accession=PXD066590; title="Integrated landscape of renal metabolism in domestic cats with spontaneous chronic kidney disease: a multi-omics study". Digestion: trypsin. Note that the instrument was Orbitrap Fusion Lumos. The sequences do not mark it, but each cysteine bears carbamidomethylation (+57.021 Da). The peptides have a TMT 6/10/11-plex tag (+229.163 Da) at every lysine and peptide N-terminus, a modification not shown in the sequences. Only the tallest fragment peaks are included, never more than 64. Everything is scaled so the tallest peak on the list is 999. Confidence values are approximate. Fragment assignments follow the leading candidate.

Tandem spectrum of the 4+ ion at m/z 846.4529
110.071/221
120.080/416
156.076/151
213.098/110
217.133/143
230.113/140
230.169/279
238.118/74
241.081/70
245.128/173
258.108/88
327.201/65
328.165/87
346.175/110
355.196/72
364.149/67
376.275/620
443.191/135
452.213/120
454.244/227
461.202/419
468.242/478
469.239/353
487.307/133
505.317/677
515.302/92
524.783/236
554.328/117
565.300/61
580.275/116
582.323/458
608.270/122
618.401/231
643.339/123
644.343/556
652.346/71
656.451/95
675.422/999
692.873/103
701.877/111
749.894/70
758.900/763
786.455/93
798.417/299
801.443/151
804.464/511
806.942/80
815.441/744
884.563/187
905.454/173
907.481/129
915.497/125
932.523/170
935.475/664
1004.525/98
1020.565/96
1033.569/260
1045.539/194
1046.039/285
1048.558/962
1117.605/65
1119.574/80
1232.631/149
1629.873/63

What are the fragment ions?
y1 +K: 376.275
y2 +E: 505.317
y3 +L: 618.401
y4 +G: 675.422
y5 +E: 804.464
y6 +Q: 932.523
y7 +T: 1033.569
b3 +DGI: 515.302
b4 +E: 644.343
b6 +PG: 798.417
b7 +H: 935.475
b7++: 468.242
b8 +I: 1048.558
b8++: 524.783
b11++ +PGT: 652.346
b12++ +V: 701.877
b13++ +N: 758.900
b14 +I: 1629.873
b14++: 815.441
b18++: 1045.539
y5-H2O: 786.455
y6-NH3: 915.497
b11-H2O++: 643.339
b12-H2O++: 692.873
b13-H2O++: 749.894
a3: 487.307
a7: 907.481
a8: 1020.565
int. PF-CO: 217.133
int. TQ: 230.113
int. PF: 245.128
int. QE: 258.108
int. VNI: 327.201
int. PFT-H2O: 328.165
int. PFT: 346.175
int. PGTV: 355.196
int. FTD: 364.149
int. PFTD: 461.202
int. PGTVN: 469.239
int. PGTVNI: 582.323
int. PFTDF: 608.270
H immonium: 110.071
F immonium: 120.080
tag ion: 230.169
b18++ 13C: 1046.039

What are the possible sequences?
1. DGIEPGHIPGTVNIPFTDFLTQEGLEK, probability 0.99

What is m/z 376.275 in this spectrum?
The peak at m/z 376.275 is the ion y1, which here means the last residue (K), charge 1+.

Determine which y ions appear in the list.
y1, y2, y3, y4, y5, y6 and y7.

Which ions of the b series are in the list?
b3, b4, b6, b7, b8, b11, b12, b13, b14 and b18.

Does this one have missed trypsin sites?
The peptide contains none.